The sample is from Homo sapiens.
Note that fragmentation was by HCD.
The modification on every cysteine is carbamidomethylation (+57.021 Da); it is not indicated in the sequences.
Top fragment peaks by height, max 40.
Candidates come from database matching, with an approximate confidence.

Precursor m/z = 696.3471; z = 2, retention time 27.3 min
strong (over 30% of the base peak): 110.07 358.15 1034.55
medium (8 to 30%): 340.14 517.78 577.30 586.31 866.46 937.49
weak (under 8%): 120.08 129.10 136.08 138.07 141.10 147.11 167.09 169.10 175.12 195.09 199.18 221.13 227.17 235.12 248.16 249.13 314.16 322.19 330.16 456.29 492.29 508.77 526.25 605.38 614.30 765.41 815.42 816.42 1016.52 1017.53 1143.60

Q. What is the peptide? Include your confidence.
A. YGHPATCLAVFR - 0.99

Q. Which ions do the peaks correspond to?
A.
- y1, 175.12
- y2, 322.19
- y4, 492.29
- y5, 605.38
- y6, 765.41
- y7, 866.46
- y8, 937.49
- y9, 1034.55
- y9^2, 517.78
- y10^2, 586.31
- b3, 358.15
- y9-H2O^2, 508.77
- y10-H2O^2, 577.30
- b3-H2O, 340.14
- a3, 330.16
- internal PA-CO, 141.10
- internal GH-CO, 167.09
- internal PA, 169.10
- internal GH, 195.09
- internal HP, 235.12
- internal PATCLA, 614.30
- imm H, 110.07
- imm F, 120.08
- imm Y, 136.08

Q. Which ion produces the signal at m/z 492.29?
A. Identity of m/z 492.29: y4 - the last 4 residues (AVFR), charge 1+.

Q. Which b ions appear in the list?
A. b3.

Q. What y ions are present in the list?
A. y1, y2, y4, y5, y6, y7, y8, y9 and y10.

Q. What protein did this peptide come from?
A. General transcription factor IIH subunit 4 (GTF2H4, Q92759), residues 35 to 46.